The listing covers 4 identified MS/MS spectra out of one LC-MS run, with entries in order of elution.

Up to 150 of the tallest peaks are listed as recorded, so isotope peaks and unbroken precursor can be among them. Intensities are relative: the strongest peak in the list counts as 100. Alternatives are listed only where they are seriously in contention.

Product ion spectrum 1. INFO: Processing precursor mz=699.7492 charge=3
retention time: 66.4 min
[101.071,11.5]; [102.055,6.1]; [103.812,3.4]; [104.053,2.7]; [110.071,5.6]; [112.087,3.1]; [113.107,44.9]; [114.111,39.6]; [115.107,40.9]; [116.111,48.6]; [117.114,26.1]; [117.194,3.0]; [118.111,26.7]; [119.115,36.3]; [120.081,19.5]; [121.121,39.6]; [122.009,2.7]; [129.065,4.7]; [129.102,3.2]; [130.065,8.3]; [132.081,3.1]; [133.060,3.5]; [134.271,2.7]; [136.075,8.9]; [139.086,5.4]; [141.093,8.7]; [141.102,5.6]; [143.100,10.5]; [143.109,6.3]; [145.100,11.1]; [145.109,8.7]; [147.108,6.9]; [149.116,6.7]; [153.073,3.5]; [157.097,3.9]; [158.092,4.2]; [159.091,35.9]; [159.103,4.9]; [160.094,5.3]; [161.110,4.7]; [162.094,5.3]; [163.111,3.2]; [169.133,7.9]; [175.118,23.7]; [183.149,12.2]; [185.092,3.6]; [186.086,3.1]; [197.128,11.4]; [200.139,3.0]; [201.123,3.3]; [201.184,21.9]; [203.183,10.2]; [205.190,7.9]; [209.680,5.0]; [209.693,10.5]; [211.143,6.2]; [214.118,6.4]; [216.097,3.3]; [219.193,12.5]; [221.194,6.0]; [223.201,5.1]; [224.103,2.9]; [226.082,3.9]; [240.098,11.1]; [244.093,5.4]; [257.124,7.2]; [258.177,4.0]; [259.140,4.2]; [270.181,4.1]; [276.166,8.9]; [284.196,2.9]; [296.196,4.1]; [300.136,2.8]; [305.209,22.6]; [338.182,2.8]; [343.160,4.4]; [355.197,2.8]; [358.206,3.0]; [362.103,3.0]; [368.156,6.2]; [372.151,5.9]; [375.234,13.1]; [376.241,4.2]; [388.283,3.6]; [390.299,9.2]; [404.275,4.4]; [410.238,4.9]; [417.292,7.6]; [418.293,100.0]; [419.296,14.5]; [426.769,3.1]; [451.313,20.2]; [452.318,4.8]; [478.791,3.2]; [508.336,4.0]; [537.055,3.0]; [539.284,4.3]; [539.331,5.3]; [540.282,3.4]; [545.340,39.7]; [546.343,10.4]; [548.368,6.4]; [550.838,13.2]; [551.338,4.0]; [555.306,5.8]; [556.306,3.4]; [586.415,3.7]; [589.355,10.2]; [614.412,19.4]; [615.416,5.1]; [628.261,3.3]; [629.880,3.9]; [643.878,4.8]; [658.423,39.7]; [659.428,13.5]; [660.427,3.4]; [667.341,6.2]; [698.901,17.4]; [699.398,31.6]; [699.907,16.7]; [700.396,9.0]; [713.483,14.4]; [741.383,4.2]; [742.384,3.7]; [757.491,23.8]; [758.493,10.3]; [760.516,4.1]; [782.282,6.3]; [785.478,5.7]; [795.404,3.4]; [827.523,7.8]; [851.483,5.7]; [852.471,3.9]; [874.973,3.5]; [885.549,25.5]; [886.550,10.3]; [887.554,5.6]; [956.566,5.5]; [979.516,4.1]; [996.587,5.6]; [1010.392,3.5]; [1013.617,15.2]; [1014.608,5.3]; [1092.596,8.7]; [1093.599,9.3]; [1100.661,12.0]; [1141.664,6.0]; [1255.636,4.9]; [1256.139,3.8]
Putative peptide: [+304.2054]-IPVVNEQQQVIGIVTR - almost certain, 99%
Observed mass: 2096.226 Da
Stretches of unproven order: P2-V3, G12-I13
Fragment assignments: Q immonium 101.071, E immonium 102.055, R-NH3 immonium 112.087, reporter 113.107, reporter 114.111, reporter 115.107, reporter 116.111, reporter 117.114, reporter 118.111, reporter 119.115, reporter 121.121, y1-NH3 158.092, y1 175.118, y2-NH3 259.140, int VIG 270.181, y2 276.166, int IGI 284.196, int PVV 296.196, cleaved tag 305.209, int VNE 343.160, y3-NH3 358.206, int NEQ 372.151, y3 375.234, y3 M+1 376.241, a1 390.299, int PVVN 410.238, b1 418.293, b1 M+1 419.296, int PVVNE 539.284, y5 545.340, y5 M+1 546.343, a3 586.415, b3 614.412, b3 M+1 615.416, y6 658.423, y6 M+1 659.428, y6 M+2 660.427, int PVVNEQ 667.341, b4 713.483, y7 757.491, y7 M+1 758.493, b5 827.523, y8 885.549, y8 M+1 886.550, y8 M+2 887.554, b6 956.566, y9-NH3 996.587, y9 1013.617, y10 1141.664

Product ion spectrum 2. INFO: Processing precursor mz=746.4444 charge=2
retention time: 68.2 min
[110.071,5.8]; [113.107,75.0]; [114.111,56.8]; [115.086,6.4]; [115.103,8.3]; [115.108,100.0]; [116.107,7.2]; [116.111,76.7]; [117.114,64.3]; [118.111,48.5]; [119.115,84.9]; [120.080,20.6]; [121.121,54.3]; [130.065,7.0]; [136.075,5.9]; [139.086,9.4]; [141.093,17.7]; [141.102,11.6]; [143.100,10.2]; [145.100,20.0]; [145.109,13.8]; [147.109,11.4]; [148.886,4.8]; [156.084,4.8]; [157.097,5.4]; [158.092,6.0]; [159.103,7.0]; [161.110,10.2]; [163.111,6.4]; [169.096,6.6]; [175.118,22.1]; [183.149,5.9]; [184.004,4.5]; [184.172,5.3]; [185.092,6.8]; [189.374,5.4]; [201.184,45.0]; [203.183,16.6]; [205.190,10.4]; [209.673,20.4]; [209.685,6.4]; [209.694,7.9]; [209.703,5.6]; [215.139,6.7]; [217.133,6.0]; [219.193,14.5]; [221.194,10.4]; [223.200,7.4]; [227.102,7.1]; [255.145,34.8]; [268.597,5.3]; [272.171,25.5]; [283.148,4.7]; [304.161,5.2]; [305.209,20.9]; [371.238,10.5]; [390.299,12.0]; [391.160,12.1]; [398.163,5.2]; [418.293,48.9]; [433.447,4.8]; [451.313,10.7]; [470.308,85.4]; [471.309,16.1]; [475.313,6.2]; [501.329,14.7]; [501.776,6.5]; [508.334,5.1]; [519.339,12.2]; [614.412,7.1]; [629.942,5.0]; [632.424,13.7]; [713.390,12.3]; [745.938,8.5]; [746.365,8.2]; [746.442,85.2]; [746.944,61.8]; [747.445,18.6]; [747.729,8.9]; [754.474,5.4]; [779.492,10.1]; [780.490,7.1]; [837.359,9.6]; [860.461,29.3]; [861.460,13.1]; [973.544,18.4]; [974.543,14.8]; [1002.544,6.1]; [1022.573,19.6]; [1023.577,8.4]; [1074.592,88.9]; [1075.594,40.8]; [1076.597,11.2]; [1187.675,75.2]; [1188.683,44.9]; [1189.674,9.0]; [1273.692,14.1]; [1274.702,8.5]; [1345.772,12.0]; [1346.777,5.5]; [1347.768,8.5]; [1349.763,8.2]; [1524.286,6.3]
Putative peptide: [+304.2054]-ITIFAGDVVPR - almost certain, 99%
Observed mass: 1490.874 Da
Stretches of unproven order: A5-D7
Fragment assignments: reporter 113.107, reporter 114.111, reporter 115.103, reporter 115.108, reporter 116.107, reporter 116.111, reporter 117.114, reporter 118.111, reporter 119.115, reporter 121.121, y1-NH3 158.092, y1 175.118, int TI 215.139, y2-NH3 255.145, y2 272.171, cleaved tag 305.209, y3 371.238, a1 390.299, int FAGD 391.160, b1 418.293, y4 470.308, y4 M+1 471.309, b2-H2O 501.329, b2 519.339, b3-H2O 614.412, b3 632.424, y7 713.390, p++ 746.442, p++ M+1 746.944, p++ M+2 747.445, b4 779.492, b4 M+1 780.490, y8 860.461, y8 M+1 861.460, y9 973.544, y9 M+1 974.543, b7 1022.573, b7 M+1 1023.577, y10 1074.592, y10 M+1 1075.594, y10 M+2 1076.597

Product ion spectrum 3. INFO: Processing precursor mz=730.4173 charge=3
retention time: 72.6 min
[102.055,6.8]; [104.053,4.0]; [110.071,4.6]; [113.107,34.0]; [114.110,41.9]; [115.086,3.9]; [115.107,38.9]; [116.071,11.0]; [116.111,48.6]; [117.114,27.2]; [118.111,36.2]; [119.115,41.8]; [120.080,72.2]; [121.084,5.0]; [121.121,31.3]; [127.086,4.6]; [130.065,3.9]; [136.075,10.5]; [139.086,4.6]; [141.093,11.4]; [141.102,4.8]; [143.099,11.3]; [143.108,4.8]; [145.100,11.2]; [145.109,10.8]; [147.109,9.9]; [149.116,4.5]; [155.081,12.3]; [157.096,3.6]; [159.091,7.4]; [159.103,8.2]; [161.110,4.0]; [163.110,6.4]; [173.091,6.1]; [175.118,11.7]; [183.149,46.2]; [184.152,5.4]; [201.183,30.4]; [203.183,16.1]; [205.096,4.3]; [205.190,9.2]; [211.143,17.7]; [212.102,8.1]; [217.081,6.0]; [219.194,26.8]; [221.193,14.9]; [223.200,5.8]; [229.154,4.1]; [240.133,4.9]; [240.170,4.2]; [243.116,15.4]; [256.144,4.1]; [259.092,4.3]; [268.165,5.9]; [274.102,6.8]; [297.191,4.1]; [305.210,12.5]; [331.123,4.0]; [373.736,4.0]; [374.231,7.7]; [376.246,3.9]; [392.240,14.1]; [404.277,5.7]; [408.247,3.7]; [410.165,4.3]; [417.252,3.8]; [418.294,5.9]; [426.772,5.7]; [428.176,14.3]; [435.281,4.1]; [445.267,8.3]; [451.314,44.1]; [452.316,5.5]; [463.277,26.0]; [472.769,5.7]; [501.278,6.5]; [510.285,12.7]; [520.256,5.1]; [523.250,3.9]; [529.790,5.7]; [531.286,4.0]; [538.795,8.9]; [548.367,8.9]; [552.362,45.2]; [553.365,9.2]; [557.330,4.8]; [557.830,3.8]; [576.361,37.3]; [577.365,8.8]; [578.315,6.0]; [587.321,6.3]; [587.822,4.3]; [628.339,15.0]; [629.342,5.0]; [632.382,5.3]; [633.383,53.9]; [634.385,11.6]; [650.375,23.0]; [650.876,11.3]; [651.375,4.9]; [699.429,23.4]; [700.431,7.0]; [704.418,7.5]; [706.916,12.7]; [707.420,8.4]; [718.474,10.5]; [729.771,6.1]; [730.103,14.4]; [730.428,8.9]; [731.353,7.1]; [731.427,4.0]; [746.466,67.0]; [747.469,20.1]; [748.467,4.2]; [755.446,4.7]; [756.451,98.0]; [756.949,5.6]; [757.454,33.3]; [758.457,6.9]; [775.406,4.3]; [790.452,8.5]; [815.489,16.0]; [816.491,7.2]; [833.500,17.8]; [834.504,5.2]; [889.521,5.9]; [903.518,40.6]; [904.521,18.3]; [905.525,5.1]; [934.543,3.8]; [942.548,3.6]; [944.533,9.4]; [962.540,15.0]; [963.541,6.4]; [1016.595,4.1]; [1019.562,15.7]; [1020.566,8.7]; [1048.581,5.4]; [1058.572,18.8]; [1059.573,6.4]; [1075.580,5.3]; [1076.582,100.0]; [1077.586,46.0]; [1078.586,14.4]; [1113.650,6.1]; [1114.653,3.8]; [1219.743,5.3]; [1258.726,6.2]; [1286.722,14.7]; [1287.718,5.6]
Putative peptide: [+304.2054]-SALGLSEGGPLFGFTK[+304.2054] - almost certain, 99%
Observed mass: 2188.230 Da
Stretches of unproven order: none
Fragment assignments: E immonium 102.055, reporter 113.107, reporter 114.110, reporter 115.107, reporter 116.111, reporter 117.114, reporter 118.111, reporter 119.115, reporter 121.121, int GP-CO 127.086, int GP 155.081, int PL-CO 183.149, int PL-CO M+1 184.152, int FG 205.096, int PL 211.143, int GGP 212.102, int SE 217.081, int GPL 268.165, int SEG 274.102, cleaved tag 305.210, int SEGG 331.123, b1 392.240, a2 435.281, b2-H2O 445.267, y1 451.314, y1 M+1 452.316, b2 463.277, a3 548.367, y2 552.362, y2 M+1 553.365, y7++ 557.330, y7++ M+1 557.830, b3 576.361, b3 M+1 577.365, b4 633.383, b4 M+1 634.385, y3 699.429, y3 M+1 700.431, a5 718.474, b5 746.466, b5 M+1 747.469, b5 M+2 748.467, y4 756.451, y4 M+1 757.454, y4 M+2 758.457, b6-H2O 815.489, b6-H2O M+1 816.491, b6 833.500, b6 M+1 834.504, y5 903.518, y5 M+1 904.521, y5 M+2 905.525, a7 934.543, b7-H2O 944.533, b7 962.540, b7 M+1 963.541, y6 1016.595, b8 1019.562, b8 M+1 1020.566, a9 1048.581, b9-H2O 1058.572, b9-H2O M+1 1059.573, b9 1076.582, b9 M+1 1077.586, b9 M+2 1078.586, y7 1113.650, y7 M+1 1114.653, a11 1258.726, b11 1286.722, b11 M+1 1287.718

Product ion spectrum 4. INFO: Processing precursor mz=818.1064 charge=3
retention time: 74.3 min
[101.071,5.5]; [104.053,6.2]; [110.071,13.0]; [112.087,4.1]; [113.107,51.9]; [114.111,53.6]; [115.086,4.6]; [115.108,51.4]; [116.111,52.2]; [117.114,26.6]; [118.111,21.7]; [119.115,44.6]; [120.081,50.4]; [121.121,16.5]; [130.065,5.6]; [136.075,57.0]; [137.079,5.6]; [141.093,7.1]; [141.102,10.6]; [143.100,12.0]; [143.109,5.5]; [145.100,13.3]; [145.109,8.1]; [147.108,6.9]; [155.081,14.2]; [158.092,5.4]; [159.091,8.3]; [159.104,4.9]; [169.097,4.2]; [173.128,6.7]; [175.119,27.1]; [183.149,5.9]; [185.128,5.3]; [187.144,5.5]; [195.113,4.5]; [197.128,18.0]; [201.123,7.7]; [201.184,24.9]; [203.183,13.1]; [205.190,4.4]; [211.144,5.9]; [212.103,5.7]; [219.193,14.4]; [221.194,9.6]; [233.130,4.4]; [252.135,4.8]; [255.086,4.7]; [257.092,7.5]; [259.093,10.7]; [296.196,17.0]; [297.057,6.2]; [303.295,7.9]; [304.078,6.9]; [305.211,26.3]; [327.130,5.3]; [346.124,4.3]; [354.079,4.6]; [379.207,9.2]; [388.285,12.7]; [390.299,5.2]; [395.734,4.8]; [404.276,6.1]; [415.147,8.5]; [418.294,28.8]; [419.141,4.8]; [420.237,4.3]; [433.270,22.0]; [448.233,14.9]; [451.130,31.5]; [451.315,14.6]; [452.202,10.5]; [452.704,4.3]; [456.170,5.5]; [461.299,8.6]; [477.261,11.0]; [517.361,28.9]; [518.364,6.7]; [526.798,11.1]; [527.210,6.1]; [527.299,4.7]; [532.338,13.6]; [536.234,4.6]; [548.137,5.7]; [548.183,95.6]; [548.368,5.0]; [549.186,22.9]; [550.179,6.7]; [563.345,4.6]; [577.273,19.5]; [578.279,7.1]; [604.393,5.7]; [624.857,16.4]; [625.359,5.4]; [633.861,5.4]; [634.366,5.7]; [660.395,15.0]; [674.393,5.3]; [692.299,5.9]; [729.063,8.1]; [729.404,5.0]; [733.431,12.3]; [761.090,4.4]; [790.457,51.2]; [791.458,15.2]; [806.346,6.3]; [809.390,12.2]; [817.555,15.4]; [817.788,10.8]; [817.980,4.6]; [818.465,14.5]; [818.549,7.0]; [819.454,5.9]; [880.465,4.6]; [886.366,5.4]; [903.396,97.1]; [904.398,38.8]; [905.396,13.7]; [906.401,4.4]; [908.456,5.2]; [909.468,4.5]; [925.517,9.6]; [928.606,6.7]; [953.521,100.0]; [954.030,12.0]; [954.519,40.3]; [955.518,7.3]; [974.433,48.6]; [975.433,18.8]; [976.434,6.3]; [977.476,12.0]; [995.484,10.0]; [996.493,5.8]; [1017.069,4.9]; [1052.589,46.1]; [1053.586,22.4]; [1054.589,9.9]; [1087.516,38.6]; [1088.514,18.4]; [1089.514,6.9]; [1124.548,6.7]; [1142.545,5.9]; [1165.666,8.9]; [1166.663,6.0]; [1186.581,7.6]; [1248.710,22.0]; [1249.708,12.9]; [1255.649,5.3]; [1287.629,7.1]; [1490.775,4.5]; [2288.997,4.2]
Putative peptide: [+304.2054]-LVSEGYVLTVLAPNDEAMAR - almost certain, 99%
Observed mass: 2451.297 Da
Stretches of unproven order: A17-A19
Fragment assignments: M immonium 104.053, R-NH3 immonium 112.087, reporter 113.107, reporter 114.111, reporter 115.108, reporter 116.111, reporter 117.114, reporter 118.111, reporter 119.115, reporter 121.121, Y immonium 136.075, Y immonium M+1 137.079, int AP-CO 141.102, y1-NH3 158.092, int AP 169.097, int TV-CO 173.128, y1 175.119, int LA 185.128, int TV 201.123, int PN 212.103, cleaved tag 305.211, int PND 327.130, a1 390.299, b1 418.294, y4 448.233, y8++ 452.202, y8++ M+1 452.704, int PNDE 456.170, b2 517.361, b2 M+1 518.364, int PNDEA 527.210, y5 577.273, y5 M+1 578.279, b3 604.393, y6 692.299, b4 733.431, b5 790.457, b5 M+1 791.458, y7 806.346, y8-NH3 886.366, y8 903.396, y8 M+1 904.398, y8 M+2 905.396, y8 M+3 906.401, b6 953.521, b6 M+1 954.519, b6 M+2 955.518, y9 974.433, y9 M+1 975.433, y9 M+2 976.434, b7 1052.589, b7 M+1 1053.586, b7 M+2 1054.589, y10 1087.516, y10 M+1 1088.514, y10 M+2 1089.514, b8 1165.666, b8 M+1 1166.663, y11 1186.581, b9-H2O 1248.710, b9-H2O M+1 1249.708, y12 1287.629

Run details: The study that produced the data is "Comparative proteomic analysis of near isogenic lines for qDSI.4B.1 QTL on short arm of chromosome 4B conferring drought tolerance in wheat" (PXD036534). The material is from Triticum aestivum. Sample details: strain: near-isogenic line pair qDSI.4B.1-8; material: flag leaf; time: 7 days after anthesis; fraction: 8. Cleaved with trypsin. What were the spectra measured on? Q Exactive HF.